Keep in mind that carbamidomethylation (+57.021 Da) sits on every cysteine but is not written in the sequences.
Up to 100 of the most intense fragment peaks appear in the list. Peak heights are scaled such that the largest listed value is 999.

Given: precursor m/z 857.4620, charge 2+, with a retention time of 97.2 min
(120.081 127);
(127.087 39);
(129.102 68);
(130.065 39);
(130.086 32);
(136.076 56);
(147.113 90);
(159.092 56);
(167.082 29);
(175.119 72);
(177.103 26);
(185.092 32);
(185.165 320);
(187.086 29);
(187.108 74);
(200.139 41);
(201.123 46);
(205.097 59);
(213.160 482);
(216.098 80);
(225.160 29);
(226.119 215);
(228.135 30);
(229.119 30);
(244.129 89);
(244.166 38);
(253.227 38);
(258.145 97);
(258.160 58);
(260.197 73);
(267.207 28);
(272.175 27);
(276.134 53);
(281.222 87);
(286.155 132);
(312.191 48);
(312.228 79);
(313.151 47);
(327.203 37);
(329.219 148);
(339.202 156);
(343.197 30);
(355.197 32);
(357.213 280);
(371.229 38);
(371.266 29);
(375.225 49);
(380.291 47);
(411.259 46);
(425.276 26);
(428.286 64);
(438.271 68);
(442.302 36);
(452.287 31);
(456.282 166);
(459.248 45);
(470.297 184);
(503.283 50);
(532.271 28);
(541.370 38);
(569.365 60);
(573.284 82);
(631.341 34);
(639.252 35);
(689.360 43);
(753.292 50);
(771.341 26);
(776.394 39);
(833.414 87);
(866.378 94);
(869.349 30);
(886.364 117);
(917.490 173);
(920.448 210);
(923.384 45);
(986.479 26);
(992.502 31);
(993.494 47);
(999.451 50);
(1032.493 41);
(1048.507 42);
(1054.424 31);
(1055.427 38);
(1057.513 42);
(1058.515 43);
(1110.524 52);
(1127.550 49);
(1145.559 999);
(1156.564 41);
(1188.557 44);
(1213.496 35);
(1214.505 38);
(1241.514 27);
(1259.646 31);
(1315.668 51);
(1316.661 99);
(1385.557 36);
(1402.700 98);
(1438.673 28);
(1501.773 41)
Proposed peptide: VIVSGLPQSGSWQDLK
Confidence in the match: 99%
Also possible: none
PTMs: none
Calculated mass: 1712.9097 Da
Intensity explained: 59%
Bond coverage: 14 of 15
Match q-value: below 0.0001
Source protein: Splicing factor, arginine/serine-rich 1 (A0A8C4ICC4)
Protein positions: 119-134
Protein's organism: Dicentrarchus labrax
Annotation: 1145.559: y10, 213.160: b2, 185.165: a2, 357.213: y3-H2O, 226.119: internal-PQ, 920.448: y8, 456.282: b5, 339.202: internal-LPQ, 1402.700: y13, 258.145: internal-SGL, 147.113: y1, 244.129: internal-VSG, 833.414: y7, 573.284: y10^2, 216.098: internal-QS, 312.228: b3, 187.108: internal-VS, 260.197: y2, 438.271: b5-H2O, 129.102: y1-H2O, 428.286: a5, 569.365: b6, 159.092: immonium W, 1315.668: y12, 503.283: y4, 375.225: y3, 1127.550: y10-H2O, 313.151: internal-PQS, 201.123: internal-DL-CO, 689.360: y5, 1048.507: y9, 1501.773: y14, 776.394: y6, 541.370: a6, 355.197: internal-SGLP, 130.086: y1-NH3, 229.119: internal-DL

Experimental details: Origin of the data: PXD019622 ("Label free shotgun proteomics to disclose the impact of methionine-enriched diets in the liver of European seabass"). Source species: Dicentrarchus labrax. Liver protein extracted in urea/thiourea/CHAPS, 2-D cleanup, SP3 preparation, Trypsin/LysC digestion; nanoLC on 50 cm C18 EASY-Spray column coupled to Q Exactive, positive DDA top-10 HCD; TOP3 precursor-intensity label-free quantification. The proteins were cleaved with trypsin. Instrument: Q Exactive.